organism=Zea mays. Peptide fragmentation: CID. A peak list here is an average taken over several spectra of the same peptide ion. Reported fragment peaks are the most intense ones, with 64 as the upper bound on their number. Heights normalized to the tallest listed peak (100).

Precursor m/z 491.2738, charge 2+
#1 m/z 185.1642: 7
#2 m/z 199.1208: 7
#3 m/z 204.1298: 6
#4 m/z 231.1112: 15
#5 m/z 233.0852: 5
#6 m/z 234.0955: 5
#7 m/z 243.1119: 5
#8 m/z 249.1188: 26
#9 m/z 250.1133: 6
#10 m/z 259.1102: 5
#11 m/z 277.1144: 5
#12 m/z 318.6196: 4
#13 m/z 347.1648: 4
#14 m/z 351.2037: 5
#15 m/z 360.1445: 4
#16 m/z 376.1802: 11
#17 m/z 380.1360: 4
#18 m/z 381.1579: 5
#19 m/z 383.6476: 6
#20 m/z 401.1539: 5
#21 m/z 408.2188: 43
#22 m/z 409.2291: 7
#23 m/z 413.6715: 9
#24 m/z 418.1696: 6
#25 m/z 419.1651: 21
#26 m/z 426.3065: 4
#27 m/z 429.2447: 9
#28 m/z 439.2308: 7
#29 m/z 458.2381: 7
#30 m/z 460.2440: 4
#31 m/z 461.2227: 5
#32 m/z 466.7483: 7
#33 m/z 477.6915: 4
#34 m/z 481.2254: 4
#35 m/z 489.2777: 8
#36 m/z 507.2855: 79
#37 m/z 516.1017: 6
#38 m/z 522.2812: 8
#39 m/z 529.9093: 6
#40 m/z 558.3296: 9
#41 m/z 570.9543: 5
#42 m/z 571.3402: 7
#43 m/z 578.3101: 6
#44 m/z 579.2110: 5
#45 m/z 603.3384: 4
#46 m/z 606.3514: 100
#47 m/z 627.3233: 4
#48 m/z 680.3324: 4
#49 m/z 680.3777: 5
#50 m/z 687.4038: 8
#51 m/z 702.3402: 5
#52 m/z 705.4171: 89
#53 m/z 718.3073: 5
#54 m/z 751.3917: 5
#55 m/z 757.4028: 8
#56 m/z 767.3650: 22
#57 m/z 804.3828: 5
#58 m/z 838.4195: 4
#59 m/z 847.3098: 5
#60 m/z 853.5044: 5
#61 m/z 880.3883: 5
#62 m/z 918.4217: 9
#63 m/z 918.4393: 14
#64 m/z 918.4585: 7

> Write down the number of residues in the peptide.
The peptide is 9 residues long.

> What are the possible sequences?
#1 EFVVVGFGK, probability 99%

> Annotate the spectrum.
204.1298 [y2+] | 408.2188 [y4+] | 507.2855 [y5+] | 606.3514 [y6+] | 705.4171 [y7+] | 277.1144 [b2+] | 376.1802 [b3+] | 249.1188 [a2+] | 409.2291 [y4+ 13C]

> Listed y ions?
y2, y4, y5, y6 and y7.

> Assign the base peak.
m/z 606.3514 is labelled y6+, which refers to the last 6 residues (VVGFGK), charge 1+.

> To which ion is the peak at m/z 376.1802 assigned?
The ion at m/z 376.1802 is b3+, corresponding to the first 3 residues (EFV), charge 1+.